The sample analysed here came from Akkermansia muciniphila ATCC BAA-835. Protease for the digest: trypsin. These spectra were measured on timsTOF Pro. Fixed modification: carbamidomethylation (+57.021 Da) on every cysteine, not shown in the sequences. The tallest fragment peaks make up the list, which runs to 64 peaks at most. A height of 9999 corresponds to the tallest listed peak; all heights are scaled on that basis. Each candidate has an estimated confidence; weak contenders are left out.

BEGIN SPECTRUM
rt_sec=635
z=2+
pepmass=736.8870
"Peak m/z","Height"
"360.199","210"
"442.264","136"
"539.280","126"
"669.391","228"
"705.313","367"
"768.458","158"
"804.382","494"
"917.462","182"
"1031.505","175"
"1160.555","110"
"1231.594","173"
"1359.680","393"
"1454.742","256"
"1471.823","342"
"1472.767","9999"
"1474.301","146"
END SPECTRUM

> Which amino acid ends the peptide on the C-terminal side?
R (arginine).

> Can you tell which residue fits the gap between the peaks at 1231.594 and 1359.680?
Taking the difference yields 128.086, in agreement with lysine (K), residue mass 128.095.

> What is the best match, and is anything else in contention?
LKAENIVTEDGQR 99%

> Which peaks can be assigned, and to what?
m/z 360.20: y3
m/z 442.26: b4
m/z 539.28: b5-17
m/z 669.39: b6
m/z 705.31: y6
m/z 768.46: b7
m/z 804.38: y7
m/z 917.46: y8
m/z 1031.51: y9
m/z 1160.56: y10
m/z 1231.59: y11
m/z 1359.68: y12
m/z 1472.77: precursor

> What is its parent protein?
Ribosome-recycling factor (frr, B2UKL9), residues 145 to 157.

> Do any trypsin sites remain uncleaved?
Missed cleavages: 1; C-terminal to K2.

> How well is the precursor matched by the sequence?
The theoretical value, m/z 736.8888, yields a relative error of -2.5 ppm.